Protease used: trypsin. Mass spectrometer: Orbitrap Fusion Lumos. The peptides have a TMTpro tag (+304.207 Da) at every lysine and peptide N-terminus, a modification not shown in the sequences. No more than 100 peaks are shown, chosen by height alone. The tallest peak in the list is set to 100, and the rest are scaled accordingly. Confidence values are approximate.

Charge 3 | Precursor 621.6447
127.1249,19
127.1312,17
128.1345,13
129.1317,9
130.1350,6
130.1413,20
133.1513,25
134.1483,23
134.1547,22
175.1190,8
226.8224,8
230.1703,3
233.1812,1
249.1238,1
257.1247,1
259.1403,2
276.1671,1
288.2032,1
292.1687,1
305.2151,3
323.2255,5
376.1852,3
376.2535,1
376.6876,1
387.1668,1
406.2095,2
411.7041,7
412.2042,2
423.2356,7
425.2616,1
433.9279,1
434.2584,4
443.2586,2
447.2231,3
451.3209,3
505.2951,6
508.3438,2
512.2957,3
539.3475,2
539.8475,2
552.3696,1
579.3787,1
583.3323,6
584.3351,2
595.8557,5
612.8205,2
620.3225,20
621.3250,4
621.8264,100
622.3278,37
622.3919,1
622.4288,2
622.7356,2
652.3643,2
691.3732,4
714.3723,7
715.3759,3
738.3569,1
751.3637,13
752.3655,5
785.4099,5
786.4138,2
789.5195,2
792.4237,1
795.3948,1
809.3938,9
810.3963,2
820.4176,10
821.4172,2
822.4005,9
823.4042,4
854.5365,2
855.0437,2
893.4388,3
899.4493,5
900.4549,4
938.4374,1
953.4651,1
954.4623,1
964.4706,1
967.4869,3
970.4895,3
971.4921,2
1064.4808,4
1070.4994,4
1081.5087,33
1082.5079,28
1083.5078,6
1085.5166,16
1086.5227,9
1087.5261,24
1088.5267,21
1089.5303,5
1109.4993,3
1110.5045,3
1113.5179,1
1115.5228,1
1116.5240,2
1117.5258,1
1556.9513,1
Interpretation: AEDMAAANAMASHLR - firm, 99%
Theoretical neutral mass: 1861.9099 Da
Explained intensity: 37%
Cleavages seen: 13 of 14
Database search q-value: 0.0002
Stretches of unproven order: D3-M4
Peak assignments: 175.1190: y(1), 288.2032: y(2), 425.2616: y(3), 512.2957: y(4), 583.3323: y(5), 292.1687: y(5)(2+), 714.3723: y(6), 785.4099: y(7), 899.4493: y(8), 970.4895: y(9), 376.2535: b(1), 505.2951: b(2), 751.3637: b(4), 822.4005: b(5), 893.4388: b(6), 964.4706: b(7), 953.4651: y(9)-NH3, 257.1247: AAN internal, 305.2151: whole tag, 127.1249: reporter, 127.1312: reporter, 128.1345: reporter, 129.1317: reporter, 130.1350: reporter, 130.1413: reporter, 133.1513: reporter, 134.1483: reporter, 134.1547: reporter, 584.3351: y(5)+i, 715.3759: y(6)+i, 752.3655: b(4)+i, 786.4138: y(7)+i, 823.4042: b(5)+i, 900.4549: y(8)+i, 954.4623: y(9)-NH3+i, 971.4921: y(9)+i
Probable second peptide in the scan: EAWEFTR/2 at m/z 621.83, with 276.1671: y(2), 423.2356: y(3), 691.3732: b(3), 738.3569: y(5), 809.3938: y(6), 820.4176: b(4), 967.4869: b(5)